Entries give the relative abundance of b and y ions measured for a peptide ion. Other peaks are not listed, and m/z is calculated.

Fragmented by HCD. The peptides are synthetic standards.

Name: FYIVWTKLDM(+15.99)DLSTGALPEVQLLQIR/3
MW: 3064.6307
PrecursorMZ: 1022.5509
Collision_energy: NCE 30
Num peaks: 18
175.119 5 y1
288.203 6 y2
311.139 20 b2
416.262 6 y3
424.223 17 b3
523.292 5 b4
529.346 5 y4
548.330 14 y9++
642.430 4 y5
709.371 2 b5
714.847 5 b11++
770.488 7 y6
869.557 10 y7
998.599 2 y8
1095.652 100 y9
1208.736 7 y10
1279.773 2 y11
1428.687 2 b11

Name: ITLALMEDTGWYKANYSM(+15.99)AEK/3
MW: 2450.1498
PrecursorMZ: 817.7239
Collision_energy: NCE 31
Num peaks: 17
147.113 59 y1
215.139 100 b2
276.155 13 y2
328.223 14 b3
347.193 19 y3
399.260 41 b4
494.228 14 y4
581.260 11 y5
732.335 19 y12++
782.859 18 y13++
858.366 15 y7
904.893 20 y15++
970.414 39 y16++
1026.956 44 y17++
1057.498 29 y9
1062.474 35 y18++
1220.562 28 y10

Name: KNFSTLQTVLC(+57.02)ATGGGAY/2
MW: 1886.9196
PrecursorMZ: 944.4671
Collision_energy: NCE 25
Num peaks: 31
182.081 30 y1
243.145 3 b2
253.118 21 y2
310.140 8 y3
367.161 14 y4
390.214 10 b3
424.183 37 y5
477.246 10 b4
525.230 54 y6
578.293 14 b5
596.267 38 y7
646.837 4 b11++
682.356 9 b12++
691.377 37 b6
732.879 14 b13++
756.298 59 y8
761.390 7 b14++
789.901 21 b15++
818.412 38 b16++
819.436 52 b7
853.930 38 b17++
869.382 74 y9
920.484 37 b8
968.451 10 y10
1019.552 100 b9
1069.498 13 y11
1132.636 75 b10
1197.557 14 y12
1292.667 24 b11
1363.704 24 b12
1464.752 14 b13

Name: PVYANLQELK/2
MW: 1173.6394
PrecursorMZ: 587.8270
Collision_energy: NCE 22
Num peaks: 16
197.128 87 b2
260.197 15 y2
360.192 22 b3
389.239 5 y3
431.229 10 b4
489.766 8 y8++
517.298 12 y4
539.301 5 y9++
545.272 5 b5
630.382 7 y5
658.356 4 b6
744.425 19 y6
815.462 19 y7
915.457 9 b8
978.525 100 y8
1077.594 13 y9

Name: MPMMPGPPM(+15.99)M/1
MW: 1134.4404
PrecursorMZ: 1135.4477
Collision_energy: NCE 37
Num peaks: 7
229.101 47 b2
297.094 16 y2
360.141 55 b3
394.146 55 y3
491.199 100 y4
548.221 13 y5
645.273 26 y6